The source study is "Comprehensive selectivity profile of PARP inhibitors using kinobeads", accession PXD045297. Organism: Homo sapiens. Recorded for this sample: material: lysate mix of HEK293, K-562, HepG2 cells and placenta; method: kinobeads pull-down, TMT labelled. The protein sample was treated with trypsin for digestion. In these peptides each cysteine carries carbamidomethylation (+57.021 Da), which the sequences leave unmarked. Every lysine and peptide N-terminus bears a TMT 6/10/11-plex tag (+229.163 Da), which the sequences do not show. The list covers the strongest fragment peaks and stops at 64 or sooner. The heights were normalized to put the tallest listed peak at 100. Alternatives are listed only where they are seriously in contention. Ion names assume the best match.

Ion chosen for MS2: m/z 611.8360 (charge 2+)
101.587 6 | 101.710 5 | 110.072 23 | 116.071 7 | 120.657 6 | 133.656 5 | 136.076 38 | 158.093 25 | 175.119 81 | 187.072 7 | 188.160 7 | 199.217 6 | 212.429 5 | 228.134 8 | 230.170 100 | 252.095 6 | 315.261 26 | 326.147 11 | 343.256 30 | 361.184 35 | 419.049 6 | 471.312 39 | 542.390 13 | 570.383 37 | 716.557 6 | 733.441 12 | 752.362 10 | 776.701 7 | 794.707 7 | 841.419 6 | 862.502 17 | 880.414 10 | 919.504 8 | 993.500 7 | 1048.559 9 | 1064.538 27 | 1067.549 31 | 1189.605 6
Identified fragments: immonium Y (136.08); y1-NH3 (158.09); y1 (175.12); internal-EG (187.07); internal-QV (228.13); tag ion (230.17); a1 (315.26); b1 (343.26); y3 (361.18); b2 (471.31); a3 (542.39); b3 (570.38); b4 (733.44); y6 (752.36); b5 (862.50); y7 (880.41); b6 (919.50); b7 (1048.56)
Best hit: IQVYEGER (very strong, 99%)
Modified residues: only the fixed ones; Elemental formula: C51[13C]4H88N13[15N]O17; Calculated mass: 1221.6556 Da; Intensity explained: 73%; Cleavages seen: 7 of 7; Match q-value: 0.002; Order not shown by the fragments: none